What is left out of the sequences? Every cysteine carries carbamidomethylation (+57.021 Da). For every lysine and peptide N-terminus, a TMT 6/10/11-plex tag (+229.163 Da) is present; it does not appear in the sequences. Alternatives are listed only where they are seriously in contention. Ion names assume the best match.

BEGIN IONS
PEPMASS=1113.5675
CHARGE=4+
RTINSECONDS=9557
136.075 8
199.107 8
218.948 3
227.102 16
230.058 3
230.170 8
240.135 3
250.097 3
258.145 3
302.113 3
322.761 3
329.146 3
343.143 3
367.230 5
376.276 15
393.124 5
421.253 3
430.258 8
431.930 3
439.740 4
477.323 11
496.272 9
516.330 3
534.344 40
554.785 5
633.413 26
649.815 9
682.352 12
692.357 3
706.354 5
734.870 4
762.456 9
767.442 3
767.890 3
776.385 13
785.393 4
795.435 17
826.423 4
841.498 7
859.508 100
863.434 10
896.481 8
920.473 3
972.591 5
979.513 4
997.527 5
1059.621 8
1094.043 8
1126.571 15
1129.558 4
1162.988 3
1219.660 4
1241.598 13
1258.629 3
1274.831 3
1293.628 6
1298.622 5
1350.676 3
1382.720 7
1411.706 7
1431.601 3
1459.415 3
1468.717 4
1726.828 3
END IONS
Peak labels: 376.276 (y1 +K), 477.323 (y2 +T), 534.344 (y3 +G), 633.413 (y4 +V), 762.456 (y5 +E), 859.508 (y6 +P), 430.258 (y6 2+), 972.591 (y7 +L), 1059.621 (y8 +S), 1219.660 (y9 +C), 1382.720 (y10 +Y), 367.230 (b1 +H), 496.272 (b2 +E), 682.352 (b3 +W), 795.435 (b4 +I), 896.481 (b5 +T), 997.527 (b6 +T), 1126.571 (b7 +E), 1241.598 (b8 +N(+0.98)), 1298.622 (b9 +G), 649.815 (b9 2+), 1411.706 (b10 +I), 706.354 (b10 2+), 1468.717 (b11 +G), 734.870 (b11 2+), 785.393 (b12 2+ +T), 863.434 (b14 2+ +VG), 1094.043 (b18 2+), 1129.558 (b19 2+ +A), 1293.628 (b22 2+ +QEA), 516.330 (y3-H2O), 841.498 (y6-H2O), 421.253 (y6-H2O 2+), 439.740 (b5-H2O 2+), 979.513 (b6-H2O), 554.785 (b7-H2O 2+), 776.385 (b12-H2O 2+), 767.442 (a4), 199.107 (int(PE-CO)), 227.102 (int(PE)), 240.135 (int(GTV-H2O)), 258.145 (int(GTV)), 329.146 (int(AQE)), 136.075 (Imm-Y), 230.170 (tag ion)
Likeliest peptide: HEWITTEN(+0.98)GIGTVGISNFAQEALGDVVYCSLPEVGTK
Match probability: 98%
Modifications: deamidation on N8
Formula: C192[13C]8H310N46[15N]2O64S
Calculated monoisotopic mass: 4450.2408 Da
Precursor mass error: +0.0 ppm
Cleavages seen: 26 of 36
Species: Felis catus
Neutral mass: 4450.241 Da
Residues whose order the peaks leave open: V13-G14, I15-F18, Q20-A22, L23-V27

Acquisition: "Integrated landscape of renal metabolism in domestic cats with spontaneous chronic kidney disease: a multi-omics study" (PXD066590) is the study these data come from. The sample is from Felis catus. Sample conditions: material: kidney medulla. Digest: trypsin. The instrument was Orbitrap Fusion Lumos.